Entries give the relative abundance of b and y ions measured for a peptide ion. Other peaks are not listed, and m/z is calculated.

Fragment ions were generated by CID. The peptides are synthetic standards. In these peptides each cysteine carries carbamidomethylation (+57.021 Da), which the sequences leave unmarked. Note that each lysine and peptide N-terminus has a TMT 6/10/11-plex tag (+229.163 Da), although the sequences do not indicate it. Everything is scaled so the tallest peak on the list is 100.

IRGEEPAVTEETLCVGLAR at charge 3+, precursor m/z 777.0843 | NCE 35
246.1561  4 <y2>
278.6920  1 <b3++>
338.1840  1 <y6++>
343.2543  18 <b1>
359.2401  6 <y3>
394.7260  4 <y7++>
407.7346  52 <b5++>
416.2616  41 <y4>
445.2498  2 <y8++>
456.2610  19 <b6++>
491.7796  48 <b7++>
499.3554  4 <b2>
509.7711  1 <y9++>
515.3300  33 <y5>
541.3138  62 <b8++>
556.3768  4 <b3>
574.2924  5 <y10++>
591.8376  52 <b9++>
624.8163  3 <y11++>
656.3589  100 <b10++>
675.3607  86 <y6>
685.4194  9 <b4>
720.8802  82 <b11++>
758.3954  18 <y14++>
788.4447  51 <y7>
814.4620  26 <b5>
822.9167  2 <y15++>
827.9461  23 <b13++>
887.4380  2 <y16++>
889.4924  78 <y8>
907.9614  31 <b14++>
911.5148  8 <b6>
915.9487  2 <y17++>
957.4956  26 <b15++>
982.5519  30 <b7>
986.0063  16 <b16++>
1018.5350  60 <y9>
1042.5483  17 <b17++>
1078.0670  20 <b18++>
1081.6204  34 <b8>
1147.5776  31 <y10>
1182.6680  6 <b9>
1248.6252  44 <y11>
1311.7106  4 <b10>
1347.6937  5 <y12>
1418.7308  2 <y13>
1440.7532  3 <b11>
1515.7836  19 <y14>
1541.8009  1 <b12>
1644.8262  2 <y15>
1654.8849  1 <b13>

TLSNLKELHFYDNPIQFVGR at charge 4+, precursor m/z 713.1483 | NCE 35
232.1404  2 <y2>
331.2179  5 <b1>
408.7400  4 <y7++>
444.3019  4 <b2>
465.7614  2 <y8++>
478.2773  10 <y4>
498.2492  2 <y12+++>
498.9730  40 <b9+++>
523.2749  2 <y9++>
531.3340  2 <b3>
535.9439  2 <y13+++>
547.9958  31 <b10+++>
558.3631  8 <b6++>
578.9581  2 <y14+++>
602.3502  14 <b11+++>
604.8066  4 <y10++>
606.3358  25 <y5>
622.8843  30 <b7++>
640.6926  25 <b12+++>
645.3769  7 <b4>
678.3408  50 <y11++>
679.4264  78 <b8++>
698.0441  100 <y15+++>
719.4199  5 <y6>
735.7388  2 <y16+++>
746.8702  6 <y12++>
747.9559  30 <b9++>
748.7525  20 <b15+++>
758.4610  4 <b5>
773.7531  4 <y17+++>
791.4387  7 <b16+++>
802.7638  2 <y18+++>
803.4122  12 <y13++>
816.4727  26 <y7>
821.4901  8 <b10++>
840.4615  8 <b17+++>
867.9335  4 <y14++>
873.4843  3 <b18+++>
892.4915  5 <b19+++>
903.0217  3 <b11++>
930.5156  13 <y8>
960.5352  11 <b12++>
1017.5566  14 <b13++>
1045.5425  10 <y9>
1046.5625  7 <y15++>
1122.6251  1 <b15++>
1208.6058  7 <y10>
1338.2335  1 <b19++>
1355.6743  3 <y11>
1357.8456  1 <b8>

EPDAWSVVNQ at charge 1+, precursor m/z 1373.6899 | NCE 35
456.2656  1 <b2>
571.2925  57 <b3>
642.3297  17 <b4>
828.4089  41 <b5>
915.4410  41 <b6>
1014.5094  69 <b7>
1015.4843  24 <y9>
1113.5778  100 <b8>
1227.6207  76 <b9>

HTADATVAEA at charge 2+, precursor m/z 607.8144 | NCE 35
219.0975  1 <y2>
290.1347  3 <y3>
389.2031  1 <y4>
413.7165  12 <b6++>
463.2507  21 <b7++>
468.2768  2 <b2>
490.2508  4 <y5>
498.7692  64 <b8++>
539.3139  3 <b3>
561.2878  2 <y6>
563.2905  100 <b9++>
654.3409  4 <b4>
676.3148  1 <y7>
725.3780  5 <b5>
826.4257  9 <b6>
925.4941  24 <b7>
996.5312  12 <b8>

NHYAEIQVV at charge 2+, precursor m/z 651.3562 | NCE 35
345.2133  2 <y3>
422.7112  7 <b5++>
479.2532  9 <b6++>
481.2720  1 <b2>
543.2825  100 <b7++>
592.8167  59 <b8++>
644.3354  1 <b3>
715.3725  2 <b4>
844.4151  4 <b5>
957.4991  10 <b6>
958.4993  4 <y8>
1085.5577  2 <b7>

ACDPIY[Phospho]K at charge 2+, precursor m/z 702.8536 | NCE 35
301.2073  4 <b1>
376.2757  9 <y1>
415.2248  1 <y4++>
461.2380  5 <b2>
576.2649  100 <b3>
619.3054  5 <y2>
673.3177  2 <b4>
732.3895  2 <y3>
786.4017  2 <b5>
829.4422  99 <y4>
944.4692  3 <y5>
1029.4314  5 <b6>

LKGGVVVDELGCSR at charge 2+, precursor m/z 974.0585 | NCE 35
343.2543  2 <b1>
479.2031  3 <y4>
556.3838  3 <b7++>
592.2872  24 <y5>
613.8973  15 <b8++>
678.4186  10 <b9++>
700.5121  16 <b2>
721.3298  89 <y6>
734.9606  5 <b10++>
757.5336  4 <b3>
763.4713  5 <b11++>
802.9350  15 <y13++>
814.5551  5 <b4>
836.3567  7 <y7>
843.4866  4 <b12++>
887.0027  7 <b13++>
913.6235  12 <b5>
935.4251  9 <y8>
1012.6919  12 <b6>
1034.4935  8 <y9>
1111.7604  11 <b7>
1133.5619  3 <y10>
1190.5834  5 <y11>
1226.7872  100 <b8>
1247.6049  24 <y12>
1355.8298  16 <b9>
1468.9139  5 <b10>
1525.9354  3 <b11>
1604.8628  9 <y13>
1685.9661  1 <b12>
1772.9980  5 <b13>

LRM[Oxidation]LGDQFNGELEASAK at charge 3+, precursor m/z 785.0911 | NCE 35
376.2757  29 <y1>
447.3128  29 <y2>
466.2653  36 <b6++>
534.3448  57 <y3>
603.8287  7 <b8++>
605.3820  79 <y4>
660.8502  21 <b9++>
689.3610  14 <b10++>
734.4246  64 <y5>
753.8823  100 <b11++>
759.4749  7 <b4>
769.3884  7 <y12++>
810.4243  36 <b12++>
847.5087  43 <y6>
874.9456  79 <b13++>
910.4641  50 <b14++>
931.5233  14 <b6>
953.9802  21 <b15++>
989.4987  14 <b16++>
1033.5728  14 <y8>
1422.7427  21 <y11>

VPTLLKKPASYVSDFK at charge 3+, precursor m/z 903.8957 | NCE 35
329.2386  16 <b1>
376.2757  6 <y1>
523.3442  34 <y2>
527.3391  2 <b3>
555.8862  1 <b6++>
638.3711  2 <y3>
640.4232  4 <b4>
725.4031  7 <y4>
734.5151  22 <b7++>
753.5072  4 <b5>
783.0415  4 <b8++>
800.4610  3 <y10++>
818.5601  5 <b9++>
824.4716  5 <y5>
862.0761  7 <b10++>
943.6077  7 <b11++>
979.0899  9 <y11++>
987.5349  4 <y6>
993.1420  5 <b12++>
1035.6320  6 <y12++>
1036.6580  4 <b13++>
1074.5669  4 <y7>
1092.1740  3 <y13++>
1094.1714  34 <b14++>
1110.7651  3 <b6>
1142.6979  2 <y14++>
1145.6040  2 <y8>
1167.7057  4 <b15++>
1191.2242  100 <y15++>
1242.6567  23 <y9>
1468.0229  1 <b7>
1599.9147  3 <y10>

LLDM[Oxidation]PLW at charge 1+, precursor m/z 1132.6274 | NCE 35
343.2543  5 <b1>
415.2340  1 <y3>
456.3383  8 <b2>
562.2694  2 <y4>
571.3653  100 <b3>
718.4007  32 <b4>
790.3804  2 <y6>
815.4534  7 <b5>
928.5375  52 <b6>